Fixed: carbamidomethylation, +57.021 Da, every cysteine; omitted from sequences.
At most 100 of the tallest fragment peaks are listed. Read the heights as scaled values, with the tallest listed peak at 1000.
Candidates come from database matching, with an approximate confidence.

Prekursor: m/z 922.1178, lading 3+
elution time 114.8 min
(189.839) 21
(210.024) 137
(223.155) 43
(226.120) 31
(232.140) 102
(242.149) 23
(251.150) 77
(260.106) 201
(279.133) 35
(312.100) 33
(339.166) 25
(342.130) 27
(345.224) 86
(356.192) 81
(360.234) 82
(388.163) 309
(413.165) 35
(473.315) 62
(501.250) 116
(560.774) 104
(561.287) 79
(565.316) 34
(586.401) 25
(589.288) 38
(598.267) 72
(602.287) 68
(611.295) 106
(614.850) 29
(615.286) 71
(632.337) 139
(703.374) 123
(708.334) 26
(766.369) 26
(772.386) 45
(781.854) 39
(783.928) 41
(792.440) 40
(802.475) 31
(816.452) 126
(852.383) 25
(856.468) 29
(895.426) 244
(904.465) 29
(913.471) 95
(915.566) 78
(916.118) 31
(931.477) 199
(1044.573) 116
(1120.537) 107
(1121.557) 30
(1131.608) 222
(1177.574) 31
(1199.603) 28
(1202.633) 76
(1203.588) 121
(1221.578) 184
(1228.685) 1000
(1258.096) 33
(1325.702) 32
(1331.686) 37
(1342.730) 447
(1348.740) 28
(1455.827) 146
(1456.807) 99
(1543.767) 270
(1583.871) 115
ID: HLTREEEPQTPDEASLDLAATDGIR
How sure: near certain
Alternative assignments: none in contention
PTMs: none; Elemental formula: C115H186N34O45; Calculated monoisotopic mass: 2763.3311 Da; Intensity explained: 43%; Neutral mass: 2763.332 Da
Peak assignments: 345.22 [y3], 632.34 [y6], 703.37 [y7], 816.45 [y8], 931.48 [y9], 1044.57 [y10], 1131.61 [y11], 1202.63 [y12], 1331.69 [y13], 1543.77 [y15], 772.39 [y15^2], 251.15 [b2], 766.37 [b6], 895.43 [b7], 1120.54 [b9], 560.77 [b9^2], 1221.58 [b10], 611.30 [b10^2], 781.85 [b13^2], 913.47 [y9-H2O], 1203.59 [b10-H2O], 602.29 [b10-H2O^2], 708.33 [b12-H2O^2], 852.38 [b15-NH3^2], 223.16 [a2], 916.12 [p-H2O^3], 226.12 [internal PQ], 342.13 [internal PDE], 413.17 [internal PDEA]

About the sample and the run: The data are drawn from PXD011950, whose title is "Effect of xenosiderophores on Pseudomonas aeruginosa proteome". Derived from Pseudomonas aeruginosa PAO1. Conditions of this sample: strain: PAO1; material: cell lysate; medium: iron-starvation medium. Enzyme used for proteolysis: trypsin. MS used: Q Exactive.